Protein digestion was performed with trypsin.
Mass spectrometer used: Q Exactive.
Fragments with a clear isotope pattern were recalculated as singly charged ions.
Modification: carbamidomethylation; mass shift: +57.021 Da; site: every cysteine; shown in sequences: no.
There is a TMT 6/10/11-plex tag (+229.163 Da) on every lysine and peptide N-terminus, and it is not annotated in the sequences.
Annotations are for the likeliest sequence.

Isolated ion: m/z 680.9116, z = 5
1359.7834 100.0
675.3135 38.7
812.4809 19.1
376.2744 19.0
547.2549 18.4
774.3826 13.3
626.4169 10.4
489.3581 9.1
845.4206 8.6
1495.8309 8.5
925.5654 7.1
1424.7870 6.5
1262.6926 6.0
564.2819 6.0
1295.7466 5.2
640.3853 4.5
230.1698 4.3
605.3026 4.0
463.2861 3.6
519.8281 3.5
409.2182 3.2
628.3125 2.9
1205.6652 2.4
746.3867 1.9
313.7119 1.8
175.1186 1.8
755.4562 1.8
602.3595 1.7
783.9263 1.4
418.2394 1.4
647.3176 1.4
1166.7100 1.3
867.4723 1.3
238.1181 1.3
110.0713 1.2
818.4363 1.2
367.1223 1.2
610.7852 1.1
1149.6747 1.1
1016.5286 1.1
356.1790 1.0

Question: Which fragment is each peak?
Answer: 376.27 y(1); 489.36 y(2); 626.42 y(3); 313.71 y(3)^2+; 755.46 y(4); 812.48 y(5); 925.57 y(6); 463.29 y(6)^2+; 519.83 y(7)^2+; 1166.71 y(8); 1295.75 y(9); 1424.79 y(10); 1495.83 y(11); 547.25 b(3); 675.31 b(4); 774.38 b(5); 845.42 b(6); 1149.67 y(8)-17; 647.32 a(4); 746.39 a(5); 110.07 imm. H; 230.17 whole tag

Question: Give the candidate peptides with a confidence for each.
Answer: DSDQVAQS(ph)DGEES(ph)PAAEEQLLGEHIK
Reliability: 0.99